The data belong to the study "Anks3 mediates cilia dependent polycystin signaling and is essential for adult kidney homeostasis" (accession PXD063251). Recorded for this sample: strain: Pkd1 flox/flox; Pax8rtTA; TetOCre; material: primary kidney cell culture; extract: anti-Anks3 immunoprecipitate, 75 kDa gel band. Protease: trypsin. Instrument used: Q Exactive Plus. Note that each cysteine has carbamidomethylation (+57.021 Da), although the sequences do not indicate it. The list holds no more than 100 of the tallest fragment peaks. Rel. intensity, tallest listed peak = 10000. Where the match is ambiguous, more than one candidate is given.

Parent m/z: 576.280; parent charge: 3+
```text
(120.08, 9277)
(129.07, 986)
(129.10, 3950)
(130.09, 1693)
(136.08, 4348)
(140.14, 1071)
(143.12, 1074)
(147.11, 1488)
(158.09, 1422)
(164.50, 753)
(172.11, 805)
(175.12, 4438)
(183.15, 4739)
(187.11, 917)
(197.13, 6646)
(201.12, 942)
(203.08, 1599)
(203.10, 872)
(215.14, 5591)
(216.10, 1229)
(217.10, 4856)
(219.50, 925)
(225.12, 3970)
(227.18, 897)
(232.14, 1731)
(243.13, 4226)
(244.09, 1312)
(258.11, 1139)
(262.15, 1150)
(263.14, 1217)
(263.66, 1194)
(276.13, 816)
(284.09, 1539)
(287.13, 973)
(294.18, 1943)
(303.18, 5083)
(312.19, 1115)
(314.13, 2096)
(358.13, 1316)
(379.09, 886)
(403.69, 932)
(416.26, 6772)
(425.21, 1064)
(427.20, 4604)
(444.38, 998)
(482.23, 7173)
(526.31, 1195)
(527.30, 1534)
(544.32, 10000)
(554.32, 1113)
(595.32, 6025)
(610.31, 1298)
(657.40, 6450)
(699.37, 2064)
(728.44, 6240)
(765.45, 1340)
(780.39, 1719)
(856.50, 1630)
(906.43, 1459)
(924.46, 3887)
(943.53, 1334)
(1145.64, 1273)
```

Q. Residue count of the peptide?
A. Peptide length = 17 residues.

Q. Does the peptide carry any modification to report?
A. The answer is no.

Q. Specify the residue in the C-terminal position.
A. The residue is arginine (R).

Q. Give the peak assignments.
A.
  175.12 y1
  262.15 y2
  425.21 y3
  482.23 y4
  595.32 y5
  780.39 y7
  924.46 y9
  203.08 b2
  158.09 y1-NH3
  906.43 y9-H2O
  427.20 b4-H2O
  136.08 Y immonium

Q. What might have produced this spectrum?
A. MALEGMGIGSGQLGYSR, probability 99%
Probably mixed in: ELEPITTSQALQIAGR/3 at m/z 576.32, with y2 232.14, b2 243.13, y3 303.18, y4 416.26, y5 544.32, y6 657.40, y7 728.44, y8 856.50, y9 943.53